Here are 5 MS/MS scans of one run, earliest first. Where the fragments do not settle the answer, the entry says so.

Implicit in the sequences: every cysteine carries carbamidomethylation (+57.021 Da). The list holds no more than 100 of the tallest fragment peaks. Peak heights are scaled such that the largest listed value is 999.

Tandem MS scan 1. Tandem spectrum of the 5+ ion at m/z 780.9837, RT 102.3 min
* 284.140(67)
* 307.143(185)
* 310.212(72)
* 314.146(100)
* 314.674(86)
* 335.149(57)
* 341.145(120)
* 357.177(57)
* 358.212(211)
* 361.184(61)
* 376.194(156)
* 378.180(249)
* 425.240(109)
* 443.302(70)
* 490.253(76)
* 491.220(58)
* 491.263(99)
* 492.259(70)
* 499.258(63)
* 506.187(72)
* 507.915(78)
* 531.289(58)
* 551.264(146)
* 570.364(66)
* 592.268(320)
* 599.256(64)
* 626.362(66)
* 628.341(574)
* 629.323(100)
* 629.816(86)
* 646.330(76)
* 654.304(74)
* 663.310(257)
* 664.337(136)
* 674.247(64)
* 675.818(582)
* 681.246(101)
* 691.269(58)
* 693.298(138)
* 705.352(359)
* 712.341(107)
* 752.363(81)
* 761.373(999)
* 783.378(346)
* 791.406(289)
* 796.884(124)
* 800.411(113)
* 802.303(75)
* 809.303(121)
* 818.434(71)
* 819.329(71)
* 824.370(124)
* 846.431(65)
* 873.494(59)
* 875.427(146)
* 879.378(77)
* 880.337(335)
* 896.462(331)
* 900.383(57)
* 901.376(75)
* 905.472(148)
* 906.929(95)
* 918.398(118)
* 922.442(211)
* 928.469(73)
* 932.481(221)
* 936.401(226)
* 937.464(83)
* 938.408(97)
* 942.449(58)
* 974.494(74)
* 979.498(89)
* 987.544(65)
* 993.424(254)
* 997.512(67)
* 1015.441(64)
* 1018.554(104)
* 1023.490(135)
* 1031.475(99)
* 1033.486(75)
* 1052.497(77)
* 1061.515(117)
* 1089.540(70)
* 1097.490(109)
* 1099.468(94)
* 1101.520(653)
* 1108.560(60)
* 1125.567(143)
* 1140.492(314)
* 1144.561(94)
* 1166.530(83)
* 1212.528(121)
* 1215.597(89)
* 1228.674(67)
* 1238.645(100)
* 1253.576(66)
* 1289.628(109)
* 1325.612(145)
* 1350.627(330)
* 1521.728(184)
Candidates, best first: {"GADN[+0.9840]FNAQVIILNHPGQINAGYAPVLDCHTAHIACK": "very likely, 85%", "GADNFN[+0.9840]AQVIILNHPGQINAGYAPVLDCHTAHIACK": "long shot, 5%"}
Explained peaks for the leading candidate: y13^2 761.37 | y7-NH3 783.38 | y11^2 663.31 | y3 378.18 | y2 307.14 | y13 1521.73 | y11 1325.61 | y14^2 796.88 | y10 1212.53 | b9 918.40 | y7 800.41 | y9 1097.49 | int(PVLD) 425.24 | int(NAQ) 314.15 | y4 491.26 | b10 1031.48 | y16^2 906.93 | b11 1144.56 | y8 937.46 | y13-H2O^2 752.36 | y13^3 507.92 | b8-NH3 802.30 | b9-NH3 901.38 | y11-H2O^2 654.30 | int(PVL) 310.21 | b5 506.19 | b8 819.33 | b7-NH3 674.25 | y17^2 942.45 | b7 691.27 | b9-H2O 900.38

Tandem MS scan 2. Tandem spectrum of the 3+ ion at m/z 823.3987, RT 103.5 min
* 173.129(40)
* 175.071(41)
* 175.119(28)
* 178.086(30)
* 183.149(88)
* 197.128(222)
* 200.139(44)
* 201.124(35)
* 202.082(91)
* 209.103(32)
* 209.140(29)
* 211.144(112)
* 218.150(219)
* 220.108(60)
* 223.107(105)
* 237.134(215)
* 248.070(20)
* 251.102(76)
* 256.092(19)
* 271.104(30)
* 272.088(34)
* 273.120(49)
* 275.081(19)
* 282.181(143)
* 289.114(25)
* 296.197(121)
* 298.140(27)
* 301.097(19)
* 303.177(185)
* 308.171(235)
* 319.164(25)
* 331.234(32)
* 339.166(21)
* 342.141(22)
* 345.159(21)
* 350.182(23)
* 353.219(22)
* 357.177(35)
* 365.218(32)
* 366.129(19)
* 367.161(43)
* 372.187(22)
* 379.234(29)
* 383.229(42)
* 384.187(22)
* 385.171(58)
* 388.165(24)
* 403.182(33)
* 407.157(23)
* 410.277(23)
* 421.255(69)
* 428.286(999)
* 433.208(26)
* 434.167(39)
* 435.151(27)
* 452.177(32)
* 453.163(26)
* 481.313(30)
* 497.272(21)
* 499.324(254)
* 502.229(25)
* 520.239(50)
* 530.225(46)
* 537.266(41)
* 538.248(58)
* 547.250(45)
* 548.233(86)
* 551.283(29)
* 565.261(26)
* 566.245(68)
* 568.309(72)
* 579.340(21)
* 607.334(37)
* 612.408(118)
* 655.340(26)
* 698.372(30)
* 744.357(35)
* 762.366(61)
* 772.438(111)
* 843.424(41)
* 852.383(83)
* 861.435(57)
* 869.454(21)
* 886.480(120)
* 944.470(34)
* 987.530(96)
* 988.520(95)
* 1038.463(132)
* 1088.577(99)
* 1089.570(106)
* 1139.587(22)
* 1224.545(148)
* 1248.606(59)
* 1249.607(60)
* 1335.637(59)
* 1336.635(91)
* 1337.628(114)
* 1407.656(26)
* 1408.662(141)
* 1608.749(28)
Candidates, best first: {"YSN[+0.9840]SLPVVSNASCTTNCLAPLAK": "very likely, 90%"}
Explained peaks: y4 428.29 | y5 499.32 | y2 218.15 | int(LAP) 282.18 | int(PVV) 296.20 | y8 886.48 | y6 612.41 | y12 M+2 1337.63 | y7 772.44 | a2 223.11 | y10 1088.58 | y9 987.53 | y12 M+1 1336.64 | b5-H2O 548.23 | b2 251.10 | int(PVVSNA) 568.31 | b5 566.25 | b7 762.37 | y11 M+1 1249.61 | y12 1335.64 | y11 1248.61 | a5 538.25 | b8 861.44 | int(SNA) 273.12 | y2-H2O 200.14 | int(PVVS) 383.23 | b8-H2O 843.42 | b7-H2O 744.36 | y2-NH3 201.12 | int(SN[+0.9840]SL) 403.18 | y3 331.23 | b4-H2O 435.15 | b4 453.16 | int(NCL) 388.17 | y4-H2O 410.28 | int(APLA) 353.22 | int(VSNA) 372.19 | int(PVVSN) 497.27 | y8-NH3 869.45 | int(CLA) 345.16 | b3 366.13

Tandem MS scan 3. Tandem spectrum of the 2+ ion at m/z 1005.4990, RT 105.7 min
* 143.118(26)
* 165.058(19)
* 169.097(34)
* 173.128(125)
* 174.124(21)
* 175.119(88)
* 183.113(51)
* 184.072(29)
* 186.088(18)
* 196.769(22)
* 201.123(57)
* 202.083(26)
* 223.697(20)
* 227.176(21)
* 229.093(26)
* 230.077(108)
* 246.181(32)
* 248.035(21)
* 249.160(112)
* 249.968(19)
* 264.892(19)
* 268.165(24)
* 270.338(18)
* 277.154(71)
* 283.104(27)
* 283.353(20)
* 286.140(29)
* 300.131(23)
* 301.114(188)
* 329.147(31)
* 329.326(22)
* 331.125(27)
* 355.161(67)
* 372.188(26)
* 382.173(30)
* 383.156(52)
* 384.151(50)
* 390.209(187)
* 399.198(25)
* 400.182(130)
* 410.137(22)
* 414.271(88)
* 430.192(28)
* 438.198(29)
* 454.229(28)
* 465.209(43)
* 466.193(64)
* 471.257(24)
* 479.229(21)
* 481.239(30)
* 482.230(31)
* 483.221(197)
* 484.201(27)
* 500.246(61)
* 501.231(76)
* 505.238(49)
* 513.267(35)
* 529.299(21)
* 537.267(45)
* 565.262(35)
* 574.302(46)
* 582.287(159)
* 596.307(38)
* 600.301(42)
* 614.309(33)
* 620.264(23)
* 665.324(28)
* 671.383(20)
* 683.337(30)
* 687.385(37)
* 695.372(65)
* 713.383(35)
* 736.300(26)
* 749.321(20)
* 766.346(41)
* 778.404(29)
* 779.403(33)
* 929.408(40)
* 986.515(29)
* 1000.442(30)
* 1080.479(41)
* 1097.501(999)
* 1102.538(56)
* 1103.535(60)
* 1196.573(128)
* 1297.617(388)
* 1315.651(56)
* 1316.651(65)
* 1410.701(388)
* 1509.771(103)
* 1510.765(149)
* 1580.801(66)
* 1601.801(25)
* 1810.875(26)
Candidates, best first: {"TVN[+0.9840]NAVITVPAYFNDSQR": "toss-up, 55%", "TVNN[+0.9840]AVITVPAYFNDSQR": "toss-up, 40%"}
Explained peaks for the leading candidate: y9 1097.50 | y12 1410.70 | y11 1297.62 | b5-H2O 483.22 | int(N[+0.9840]NA) 301.11 | y3 390.21 | b6-H2O 582.29 | y13 M+1 1510.77 | int(VN[+0.9840]NA) 400.18 | y10 1196.57 | a2 173.13 | int(N[+0.9840]N) 230.08 | y13 1509.77 | y1 175.12 | b5 501.23 | y14 1580.80 | b7-H2O 695.37 | b2 201.12 | b2-H2O 183.11 | y4 505.24 | b6 600.30 | y6 766.35 | y9-NH3 1080.48 | y7 929.41 | b7 713.38 | int(PA) 169.10 | int(VN[+0.9840]N) 329.15 | y8 1000.44 | b4 430.19 | int(DSQ) 331.13 | b5-NH3 484.20 | int(N[+0.9840]N-CO) 202.08 | int(VPA) 268.17 | int(PAYF) 479.23 | y6-NH3 749.32 | int(NA) 186.09

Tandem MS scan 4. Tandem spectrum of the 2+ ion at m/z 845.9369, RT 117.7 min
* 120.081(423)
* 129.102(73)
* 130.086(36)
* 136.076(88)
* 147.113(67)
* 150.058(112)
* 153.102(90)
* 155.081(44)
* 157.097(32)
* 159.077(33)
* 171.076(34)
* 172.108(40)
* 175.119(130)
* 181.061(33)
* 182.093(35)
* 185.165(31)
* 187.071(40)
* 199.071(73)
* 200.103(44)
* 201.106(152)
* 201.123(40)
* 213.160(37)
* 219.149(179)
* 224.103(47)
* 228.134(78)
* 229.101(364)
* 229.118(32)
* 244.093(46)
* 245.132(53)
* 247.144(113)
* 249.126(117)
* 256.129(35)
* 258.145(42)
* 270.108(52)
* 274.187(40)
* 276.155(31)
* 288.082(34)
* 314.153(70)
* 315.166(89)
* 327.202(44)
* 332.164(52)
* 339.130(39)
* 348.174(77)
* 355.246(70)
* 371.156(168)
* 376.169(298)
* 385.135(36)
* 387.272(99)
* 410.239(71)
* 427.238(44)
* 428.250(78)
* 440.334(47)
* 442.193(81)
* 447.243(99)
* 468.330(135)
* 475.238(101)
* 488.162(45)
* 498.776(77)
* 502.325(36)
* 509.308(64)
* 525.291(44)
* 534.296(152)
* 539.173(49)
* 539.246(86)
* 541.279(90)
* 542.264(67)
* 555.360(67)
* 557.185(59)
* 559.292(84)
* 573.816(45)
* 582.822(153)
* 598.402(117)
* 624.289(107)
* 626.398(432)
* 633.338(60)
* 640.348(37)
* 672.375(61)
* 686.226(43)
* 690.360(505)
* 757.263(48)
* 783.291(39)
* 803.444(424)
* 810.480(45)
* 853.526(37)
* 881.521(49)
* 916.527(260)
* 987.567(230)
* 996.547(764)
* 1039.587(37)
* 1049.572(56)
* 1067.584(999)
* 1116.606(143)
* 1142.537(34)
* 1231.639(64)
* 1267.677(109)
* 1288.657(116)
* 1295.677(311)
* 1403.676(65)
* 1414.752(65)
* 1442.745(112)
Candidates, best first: {"RVVISAPSADAPMFVM": "near certain, 99%"}
Explained peaks: b11 1067.58 | b10 996.55 | b6 626.40 | immonium F 120.08 | b13 1295.68 | int(PMF) 376.17 | int(PSAD) 371.16 | b12^2 582.82 | b11^2 534.30 | b4 468.33 | y2 249.13 | a6 598.40 | b14 1442.75 | y1 150.06 | a13 1267.68 | y5 624.29 | int(PMFV) 475.24 | int(PSADAP) 539.25 | int(PSADA) 442.19 | b10^2 498.78 | b3 355.25 | b5 555.36 | a14 1414.75 | b11-H2O 1049.57 | b9 881.52 | a4 440.33 | b8 810.48 | b12-H2O^2 573.82 | b11-H2O^2 525.29 | a11 1039.59 | a9 853.53 | int(SAP) 256.13

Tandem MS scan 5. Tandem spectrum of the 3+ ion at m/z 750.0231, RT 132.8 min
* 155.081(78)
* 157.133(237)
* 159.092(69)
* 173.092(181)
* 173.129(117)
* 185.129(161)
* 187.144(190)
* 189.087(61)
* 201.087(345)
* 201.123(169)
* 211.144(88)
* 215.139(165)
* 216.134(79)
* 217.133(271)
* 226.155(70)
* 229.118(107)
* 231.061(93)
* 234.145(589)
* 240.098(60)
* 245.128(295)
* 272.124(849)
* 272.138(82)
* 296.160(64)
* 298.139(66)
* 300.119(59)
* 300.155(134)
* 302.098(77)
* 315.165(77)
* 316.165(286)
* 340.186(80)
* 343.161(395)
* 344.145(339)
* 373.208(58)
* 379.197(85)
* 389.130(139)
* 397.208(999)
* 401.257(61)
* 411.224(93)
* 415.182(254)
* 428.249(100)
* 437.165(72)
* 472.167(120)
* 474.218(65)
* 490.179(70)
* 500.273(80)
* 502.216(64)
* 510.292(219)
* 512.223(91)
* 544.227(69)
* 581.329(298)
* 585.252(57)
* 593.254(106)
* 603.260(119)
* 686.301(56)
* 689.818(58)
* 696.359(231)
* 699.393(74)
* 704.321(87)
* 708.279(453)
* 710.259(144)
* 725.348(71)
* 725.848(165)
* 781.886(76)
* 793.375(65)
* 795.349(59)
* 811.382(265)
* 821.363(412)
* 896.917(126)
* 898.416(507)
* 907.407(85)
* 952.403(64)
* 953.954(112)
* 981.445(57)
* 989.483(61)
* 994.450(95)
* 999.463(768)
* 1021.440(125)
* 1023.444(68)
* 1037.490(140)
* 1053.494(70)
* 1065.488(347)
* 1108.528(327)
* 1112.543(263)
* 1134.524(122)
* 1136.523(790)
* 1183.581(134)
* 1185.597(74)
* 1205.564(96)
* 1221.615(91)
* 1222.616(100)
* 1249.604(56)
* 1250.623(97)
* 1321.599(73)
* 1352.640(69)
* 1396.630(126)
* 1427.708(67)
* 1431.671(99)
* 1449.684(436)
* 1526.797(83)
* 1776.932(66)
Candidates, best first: {"AAEAIDDIPFAITSDDAIYSK and a sodium ion in place of a proton (+21.982 Da), position not fixed by the fragments": "very likely, 90%"}
Explained peaks: y3 397.21 | b3 272.12 | b11 1136.52 | y9 999.46 | y2 234.15 | y8 898.42 | b7 708.28 | b8 821.36 | b4 343.16 | b10 1065.49 | int(AE) 201.09 | a11 1108.53 | y5 581.33 | int(PF) 245.13 | int(PFA) 316.17 | int(PF-CO) 217.13 | y7 811.38 | y10 1112.54 | int(DDAI) 415.18 | int(AI-CO) 157.13 | y6 696.36 | y4 510.29 | int(IT-CO) 187.14 | int(AE-CO) 173.09 | int(DI-CO) 201.12 | int(IT) 215.14 | int(AI) 185.13 | a10 1037.49 | int(SDDA) 389.13 | y11 1183.58 | int(DAI) 300.16 | y16^2 896.92 | int(DI) 229.12 | b6 593.25 | a12 M+1 1222.62 | int(DD) 231.06 | a12 1221.62 | int(IP) 211.14 | y3-H2O 379.20 | y2-H2O 216.13 | a4 315.17 | int(DDA) 302.10 | int(AID[+21.9819]D) 437.17 | y19^2 1053.49 | y13 1427.71 | y7-H2O 793.38 | int(TS) 189.09 | int(AITS) 373.21 | y9-H2O 981.45 | b12 1249.60

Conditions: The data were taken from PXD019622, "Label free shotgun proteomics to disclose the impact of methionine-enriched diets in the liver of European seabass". The analysed material came from Dicentrarchus labrax. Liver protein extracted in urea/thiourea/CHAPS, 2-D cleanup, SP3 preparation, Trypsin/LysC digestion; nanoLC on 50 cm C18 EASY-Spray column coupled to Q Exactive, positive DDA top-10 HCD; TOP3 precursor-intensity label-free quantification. Conditions of this sample: material: liver; time: 85 days of feeding. The digesting enzyme was trypsin. Run on Q Exactive.